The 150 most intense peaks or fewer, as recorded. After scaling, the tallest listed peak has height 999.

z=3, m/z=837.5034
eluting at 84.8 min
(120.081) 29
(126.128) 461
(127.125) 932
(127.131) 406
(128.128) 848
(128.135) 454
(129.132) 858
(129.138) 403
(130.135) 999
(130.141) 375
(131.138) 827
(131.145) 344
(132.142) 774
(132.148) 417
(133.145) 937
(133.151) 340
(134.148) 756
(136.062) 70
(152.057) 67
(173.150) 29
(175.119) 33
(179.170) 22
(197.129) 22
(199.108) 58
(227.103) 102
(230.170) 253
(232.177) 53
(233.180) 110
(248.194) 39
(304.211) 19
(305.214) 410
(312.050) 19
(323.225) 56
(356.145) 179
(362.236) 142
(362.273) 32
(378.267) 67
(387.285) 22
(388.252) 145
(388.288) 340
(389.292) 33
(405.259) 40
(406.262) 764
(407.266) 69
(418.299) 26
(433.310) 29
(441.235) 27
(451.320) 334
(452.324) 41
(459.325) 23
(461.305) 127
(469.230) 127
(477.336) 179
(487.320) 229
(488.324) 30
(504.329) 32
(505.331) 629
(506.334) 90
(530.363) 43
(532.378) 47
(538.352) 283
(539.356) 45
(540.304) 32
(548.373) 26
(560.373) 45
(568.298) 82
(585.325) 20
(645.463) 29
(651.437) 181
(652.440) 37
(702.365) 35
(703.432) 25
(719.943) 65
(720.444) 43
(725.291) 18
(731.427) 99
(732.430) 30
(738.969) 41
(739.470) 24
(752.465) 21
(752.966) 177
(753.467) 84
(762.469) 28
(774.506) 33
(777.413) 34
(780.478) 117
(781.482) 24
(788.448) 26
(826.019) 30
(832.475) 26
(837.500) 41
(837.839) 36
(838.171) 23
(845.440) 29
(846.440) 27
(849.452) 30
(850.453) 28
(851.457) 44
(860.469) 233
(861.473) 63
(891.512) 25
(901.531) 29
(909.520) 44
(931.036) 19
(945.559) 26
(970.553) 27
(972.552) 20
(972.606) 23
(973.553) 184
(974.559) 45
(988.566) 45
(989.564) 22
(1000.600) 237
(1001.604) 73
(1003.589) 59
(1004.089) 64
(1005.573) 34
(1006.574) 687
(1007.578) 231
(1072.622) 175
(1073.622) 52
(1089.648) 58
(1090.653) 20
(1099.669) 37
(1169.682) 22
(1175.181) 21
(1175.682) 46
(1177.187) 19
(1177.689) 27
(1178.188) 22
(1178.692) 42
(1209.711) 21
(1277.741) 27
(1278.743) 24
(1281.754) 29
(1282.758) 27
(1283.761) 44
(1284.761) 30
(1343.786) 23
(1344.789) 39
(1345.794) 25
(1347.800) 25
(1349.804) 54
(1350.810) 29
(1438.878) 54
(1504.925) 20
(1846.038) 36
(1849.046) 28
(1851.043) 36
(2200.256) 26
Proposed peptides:
  (tmtpro)-TVPEELVK(tmtpro)PEELSK(tmtpro), 0.99
Molecular formula: C95[13C]21H195N19[15N]6O34
Theoretical neutral mass: 2509.4825 Da
Precursor error: +2.3 ppm
Backbone bonds with an ion: 12 of 13
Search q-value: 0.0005
Protein match: Pre-mRNA-processing factor 19 (Prpf19, Q99KP6)
Precursor neutral mass: 2509.488 Da
Order not fixed by the main ion series: P3-E4
Identified fragments: 130.135 tag reporter; 133.145 tag reporter; 127.125 tag reporter; 129.132 tag reporter; 128.128 tag reporter; 131.138 tag reporter; 132.142 tag reporter; 406.262 b(1)+; 134.148 tag reporter; 1006.574 y(6)+; 505.331 b(2)+; 126.128 tag reporter; 128.135 tag reporter; 132.148 tag reporter; 305.214 whole tag; 127.131 tag reporter; 129.138 tag reporter; 130.141 tag reporter; 131.145 tag reporter; 133.151 tag reporter; 451.320 y(1)+; 538.352 y(2)+; 1000.600 internal PEELVK(tmtpro); 860.469 b(5)+; 1007.578 y(6)+ 13C; 487.320 b(2)-H2O+; 973.553 b(6)+; 651.437 y(3)+; 356.145 internal PEE; 477.336 a(2)+; 752.966 b(8)++; 1072.622 b(7)+; 469.230 internal PEEL; 780.478 y(4)+; 227.103 internal PE; 731.427 b(4)+; 506.334 b(2)+ 13C; 753.467 b(8)++ 13C; 568.298 internal PEELV; 1001.604 internal PEELVK(tmtpro) 13C; 407.266 b(1)+ 13C; 378.267 a(1)+; 719.943 y(7)++; 1004.089 y(12)++ 13C; 861.473 b(5)+ 13C; 1003.589 y(12)++; 199.108 internal PE-CO; 1438.878 y(7)+; 1073.622 b(7)+ 13C; 532.378 internal VK(tmtpro); 974.559 b(6)+ 13C; 988.566 y(6)-H2O+; 539.356 y(2)+ 13C; 909.520 y(5)+; 720.444 y(7)++ 13C; 530.363 internal K(tmtpro)P; 452.324 y(1)+ 13C; 837.500 precursor+++; 652.440 y(3)+ 13C; 837.839 precursor+++ 13C; 774.506 internal ELVK(tmtpro); 488.324 b(2)-H2O+ 13C; 732.430 b(4)+ 13C; 826.019 y(9)++; 433.310 y(1)-H2O+; 645.463 internal LVK(tmtpro); 762.469 y(4)-H2O+; 832.475 a(5)+; 945.559 a(6)+; 788.448 internal K(tmtpro)PEE; 891.512 y(5)-H2O+; 703.432 a(4)+; 781.482 y(4)+ 13C; 838.171 precursor+++ 13C2; 989.564 y(6)-H2O+ 13C; 197.129 internal VP; 1504.925 b(8)+

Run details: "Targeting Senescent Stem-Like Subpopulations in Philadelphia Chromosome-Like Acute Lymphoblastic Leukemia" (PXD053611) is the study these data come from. In terms of species, the sample is from Mus musculus. Cells were lysed, digested, desalted and labelled with TMT16, then pooled. The pool was separated by high-pH HPLC into 40 fractions concatenated to 20. Phosphopeptides were enriched with TiO2 and analysed on a Q Exactive HF. Proteins were proteolysed with trypsin. Recorded with HCD fragmentation (instrument: Q Exactive HF).